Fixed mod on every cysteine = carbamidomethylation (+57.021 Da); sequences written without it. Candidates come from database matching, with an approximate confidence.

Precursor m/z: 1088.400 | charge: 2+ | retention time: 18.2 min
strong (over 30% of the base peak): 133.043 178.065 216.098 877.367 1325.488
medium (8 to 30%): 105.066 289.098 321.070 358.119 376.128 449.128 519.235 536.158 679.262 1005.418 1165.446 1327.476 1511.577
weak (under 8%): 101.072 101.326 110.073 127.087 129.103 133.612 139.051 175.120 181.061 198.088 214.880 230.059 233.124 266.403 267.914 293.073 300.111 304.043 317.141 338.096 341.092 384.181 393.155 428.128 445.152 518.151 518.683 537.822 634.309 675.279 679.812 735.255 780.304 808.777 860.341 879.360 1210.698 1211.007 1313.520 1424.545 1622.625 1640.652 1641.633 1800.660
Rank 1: SQCCQ[+0.9840]SVCCQPTCCRPS (0.50); else SQCCQSVCCQPTCCRPS isolated at M+1 (0.50)
A deamidated peptide is hard to tell from a heavier isotope of the unmodified one.
From protein: Keratin-associated protein 4-6 (KRTAP4-6, Q9BYQ5); Residues: 127-143; Neutral mass: 2174.785 Da
Ions assigned for the leading candidate:
101.072 Imm-Q
133.043 Imm-C(cam)
198.088 b2-H2O
216.098 b2
289.098 int. QC
293.073 int. CC-CO
317.141 int. CR
321.070 int. CC
358.119 b3-H2O
376.128 b3
449.128 int. QCC
518.151 b4-H2O
519.235 y4
536.158 b4
679.262 y5
780.304 y6
860.341 y7-NH3
877.367 y7
1005.418 y8
1165.446 y9
1325.488 y10
1424.545 y11
1511.577 y12
1622.625 y13-H2O
1640.652 y13
1800.660 y14

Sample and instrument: The sample was sourced from Homo sapiens. Ions fragmented via HCD.